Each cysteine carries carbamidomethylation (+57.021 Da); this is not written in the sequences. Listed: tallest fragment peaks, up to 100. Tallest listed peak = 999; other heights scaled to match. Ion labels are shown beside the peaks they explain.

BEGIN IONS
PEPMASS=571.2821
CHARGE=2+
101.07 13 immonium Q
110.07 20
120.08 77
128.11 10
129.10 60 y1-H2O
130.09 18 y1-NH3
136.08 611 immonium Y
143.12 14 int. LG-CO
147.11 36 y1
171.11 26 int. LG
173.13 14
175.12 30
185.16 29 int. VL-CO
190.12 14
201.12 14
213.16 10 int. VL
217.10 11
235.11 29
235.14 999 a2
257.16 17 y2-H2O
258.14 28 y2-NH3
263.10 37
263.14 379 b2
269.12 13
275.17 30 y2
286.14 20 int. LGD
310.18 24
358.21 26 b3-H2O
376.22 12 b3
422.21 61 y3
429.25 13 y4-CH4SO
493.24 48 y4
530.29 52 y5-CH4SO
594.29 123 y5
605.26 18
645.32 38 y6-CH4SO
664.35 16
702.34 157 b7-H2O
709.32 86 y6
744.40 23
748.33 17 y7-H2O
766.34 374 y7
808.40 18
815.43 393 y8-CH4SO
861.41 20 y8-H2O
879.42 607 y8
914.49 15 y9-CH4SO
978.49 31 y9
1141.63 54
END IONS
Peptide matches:
* YVLGDTAM[Oxidation]QK, near certain
Mods: oxidation on M8 | Formula: C49H80N12O17S | Calculated mass: 1140.5485 Da | Precursor mass error: +1.0 ppm | Intensity explained: 91% | Backbone bonds with an ion: 9 of 9 | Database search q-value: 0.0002 | From protein: Ubiquitin-like modifier-activating enzyme 6 (UBA6, A0AVT1) | Species: Homo sapiens | Observed mass: 1140.550 Da | Residues whose order the peaks leave open: none

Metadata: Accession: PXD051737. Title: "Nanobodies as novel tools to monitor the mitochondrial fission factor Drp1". Sample species: Homo sapiens. Recorded for this sample: strain: U2OS; material: cell lysate pull-down (bound fraction); extract: nanotrap immunoprecipitation. Enzymatic digestion was performed using trypsin. For these measurements the instrument was Q Exactive HF. The software merged each recognised isotope cluster into one peak at charge 1.